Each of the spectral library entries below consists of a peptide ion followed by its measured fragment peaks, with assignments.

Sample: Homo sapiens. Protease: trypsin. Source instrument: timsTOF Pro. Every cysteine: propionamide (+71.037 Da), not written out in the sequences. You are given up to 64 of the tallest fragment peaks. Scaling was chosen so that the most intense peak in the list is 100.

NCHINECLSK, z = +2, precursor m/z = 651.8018
321.133 <14>
375.173 <15> (internal CLS)
406.179 <11>
426.156 <45> (b3+)
443.739 <19>
445.124 <10>
449.603 <13>
454.102 <13>
455.089 <14>
467.400 <12>
487.166 <10>
489.618 <11>
490.117 <22>
507.759 <55> (y8++)
519.271 <10>
521.224 <16>
522.719 <13>
534.199 <15>
538.252 <14>
539.241 <17> (b4+)
540.236 <11>
543.141 <11>
547.257 <20>
547.271 <13>
557.638 <12>
565.134 <16>
571.287 <19>
571.647 <16>
580.137 <11>
581.766 <15>
582.782 <12>
585.654 <12>
586.266 <11> (y9-NH3++)
592.644 <11>
594.779 <36> (y9++)
595.289 <13>
601.174 <12>
618.238 <11>
620.264 <12>
620.281 <13>
629.301 <15>
630.793 <11>
634.776 <12>
639.328 <13>
642.271 <12>
643.279 <16>
643.296 <20>
707.297 <100>
719.367 <23>
764.363 <46> (y6+)
782.326 <10> (b6+)
790.338 <15>
840.305 <12>
870.359 <90>
877.445 <50> (y7+)
878.368 <10>
891.378 <12>
962.423 <11>
963.427 <12>
974.420 <10>
1014.511 <24> (y8+)
1015.498 <20>
1044.420 <13>
1045.415 <13>
Confidence: 99%

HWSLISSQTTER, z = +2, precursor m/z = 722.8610
228.098 <5>
254.117 <7>
297.120 <7>
297.155 <11>
304.168 <7>
312.192 <7>
324.144 <26> (b2+)
324.158 <5>
357.159 <5>
362.143 <5>
363.152 <5>
364.162 <5>
369.216 <6>
376.177 <7>
386.172 <13>
389.231 <7>
411.171 <6> (b3+)
445.201 <5>
506.264 <6> (y4+)
508.779 <7> (y9-H2O++)
513.773 <5>
514.001 <9>
514.279 <6>
522.780 <29>
531.282 <5>
547.262 <5>
552.286 <6> (y10-H2O++)
556.260 <6>
557.284 <5>
557.298 <8>
566.296 <15>
596.325 <5>
615.321 <5>
620.581 <8>
631.763 <5>
634.774 <5>
637.351 <16> (b5+)
649.287 <5>
650.810 <5>
666.336 <6>
686.816 <7>
697.353 <7>
700.848 <6>
706.364 <6> (b6-H2O+)
713.858 <15> (prec-H2O++)
714.368 <15>
714.833 <5>
724.882 <8>
733.367 <71>
808.395 <16> (y7+)
809.386 <15>
834.417 <14>
890.166 <7>
905.459 <5>
921.457 <15> (y8+)
923.469 <8>
947.500 <8>
1029.525 <5>
1044.548 <100>
1121.580 <47> (y10+)
1131.573 <16>
1145.580 <5>
1202.607 <6>
1307.662 <10> (y11+)
Confidence: 99%

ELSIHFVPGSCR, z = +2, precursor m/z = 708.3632
216.094 <7>
272.172 <5>
276.722 <7>
287.102 <5>
312.155 <14> (b3-H2O+)
338.186 <5> (internal SIH)
369.684 <5>
401.219 <10>
402.210 <6>
469.694 <5>
473.236 <5>
478.164 <7>
482.138 <5>
487.239 <14> (y8++)
488.248 <7>
493.226 <6> (y4+)
496.740 <6>
501.227 <5>
517.166 <8>
517.280 <6>
543.786 <6> (y9++)
545.811 <8>
546.255 <8>
547.279 <8>
552.315 <5> (a5+)
557.789 <5>
580.309 <10> (b5+)
580.322 <6>
590.275 <39> (y5+)
600.316 <5>
609.310 <6>
620.319 <5>
647.346 <5>
648.261 <8>
651.827 <7>
654.358 <100>
675.325 <11>
687.282 <9>
689.339 <24> (y6+)
690.366 <7>
699.352 <13> (prec-H2O++)
699.852 <19> (prec-NH3++)
705.829 <6>
717.327 <12>
727.381 <15> (b6+)
731.319 <5>
733.355 <7>
761.358 <6>
767.443 <15>
798.447 <5>
826.444 <17> (b7+)
836.407 <25> (y7+)
861.424 <6>
901.401 <5>
916.414 <5>
940.987 <5>
973.472 <13> (y8+)
974.468 <17>
1003.523 <6>
1052.572 <7>
1090.476 <6>
1091.496 <5>
1203.596 <7>
1204.583 <6>
Confidence: 99%